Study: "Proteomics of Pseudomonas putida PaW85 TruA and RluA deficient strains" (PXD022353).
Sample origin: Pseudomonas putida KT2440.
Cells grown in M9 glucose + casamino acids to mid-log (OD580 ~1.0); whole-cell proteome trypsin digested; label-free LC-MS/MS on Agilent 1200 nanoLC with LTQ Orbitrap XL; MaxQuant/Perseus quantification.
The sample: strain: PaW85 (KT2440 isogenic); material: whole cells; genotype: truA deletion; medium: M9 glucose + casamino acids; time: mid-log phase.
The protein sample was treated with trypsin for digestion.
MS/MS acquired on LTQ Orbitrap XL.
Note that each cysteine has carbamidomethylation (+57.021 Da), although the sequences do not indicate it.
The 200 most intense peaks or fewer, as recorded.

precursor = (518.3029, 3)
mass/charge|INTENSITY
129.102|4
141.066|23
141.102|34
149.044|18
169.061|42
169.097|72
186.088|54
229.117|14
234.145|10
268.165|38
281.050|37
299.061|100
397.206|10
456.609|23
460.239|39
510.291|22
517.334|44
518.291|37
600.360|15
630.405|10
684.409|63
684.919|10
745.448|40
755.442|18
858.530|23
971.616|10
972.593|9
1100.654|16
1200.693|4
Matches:
1) ANPAVEIIDLLKEK - 90%
Formula: C70H121N17O22 | Precursor error: -0.2 ppm | Explained intensity: 43% | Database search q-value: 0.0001 | Source protein: ornithine decarboxylase (speC, Q88PI6) | Position in protein: 58-71
Peak identities:
ion	m/z
y12++	684.409
b2	186.088
b2-NH3	169.061
y6	745.448
internal PAV	268.165
y7	858.530
y12+++	456.609
internal PAVEI	510.291
y9	1100.654
y10++	600.360
y8	971.616
internal PAVE	397.206
y1-H2O	129.102